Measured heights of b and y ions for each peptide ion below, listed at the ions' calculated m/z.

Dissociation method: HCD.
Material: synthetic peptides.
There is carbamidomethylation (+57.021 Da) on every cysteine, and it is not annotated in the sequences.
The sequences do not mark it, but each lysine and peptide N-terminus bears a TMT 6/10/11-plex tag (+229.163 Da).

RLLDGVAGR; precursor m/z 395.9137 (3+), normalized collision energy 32
152.09	2	y3++
175.12	26	y1
193.64	20	b1++
201.63	2	y4++
232.14	11	y2
250.18	6	b2++
303.18	58	y3
306.72	8	b3++
364.24	95	b4++
386.27	3	b1
392.75	22	b5++
402.25	11	y4
442.28	16	b6++
459.27	100	y5
477.80	14	b7++
499.36	1	b2
506.31	14	b8++
574.29	32	y6
612.44	2	b3
687.38	7	y7
727.47	2	b4
784.49	5	b5
800.46	6	y8
883.56	3	b6

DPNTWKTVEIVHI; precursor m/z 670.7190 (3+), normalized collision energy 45
269.16	66	y2
345.20	85	b1
368.23	3	y3
442.25	4	b2
556.29	14	b3
600.84	33	b6++
651.37	43	b7++
657.34	15	b4
700.90	37	b8++
765.42	100	b9++
821.96	11	b10++
843.42	6	b5

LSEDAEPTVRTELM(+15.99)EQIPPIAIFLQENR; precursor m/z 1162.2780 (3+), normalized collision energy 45
175.12	38	y1
289.16	42	y2
343.25	58	b1
418.20	8	y3
430.29	20	b2
546.26	11	y4
559.33	20	b3
659.35	9	y5
664.36	7	b10++
674.36	100	b4
714.88	3	b11++
745.39	35	b5
779.40	10	b12++
806.42	18	y6
835.94	7	b13++
874.44	98	b6
919.50	13	y7
971.49	7	b7
990.54	25	y8
1038.01	5	b16++
1072.54	12	b8
1103.62	10	y9
1171.60	9	b9
1200.67	20	y10
1297.73	62	y11
1410.81	6	y12
1538.87	3	y13

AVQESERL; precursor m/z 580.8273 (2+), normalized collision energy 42
132.10	13	y1
288.20	54	y2
301.21	100	b1
400.28	94	b2
417.25	10	y3
504.28	45	y4
515.28	31	b7++
528.33	90	b3
633.32	14	y5
657.38	93	b4
744.41	49	b5
761.38	17	y6
860.45	31	y7
873.45	38	b6

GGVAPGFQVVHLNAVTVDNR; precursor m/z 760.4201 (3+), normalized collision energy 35
175.12	12	y1
287.19	2	b1
289.16	73	y2
344.21	4	b2
404.19	3	y3
443.28	25	b3
501.27	1	y9++
503.26	2	y4
514.32	100	b4
569.80	9	y10++
604.30	9	y5
611.37	2	b5
619.34	2	y11++
639.86	13	b11++
668.39	46	b6
696.40	5	b12++
703.37	9	y6
753.42	9	b13++
774.41	13	y7
788.94	7	b14++
815.46	39	b7
838.48	2	b15++
883.47	2	y16++
888.45	49	y8
943.52	47	b8
996.05	2	b18++
1001.54	45	y9
1042.59	28	b9
1138.60	41	y10
1141.66	30	b10
1237.66	17	y11
1336.73	5	y12
1464.79	2	y13

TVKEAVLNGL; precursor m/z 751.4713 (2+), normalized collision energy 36
189.12	3	y2
303.17	4	y3
331.22	8	b1
430.29	5	b2
494.32	81	b5++
543.85	100	b6++
600.39	51	b7++
657.41	48	b8++
685.92	17	b9++
787.54	2	b3
916.59	4	b4
987.62	8	b5
1072.66	2	y8
1086.69	7	b6
1171.72	2	y9
1199.78	3	b7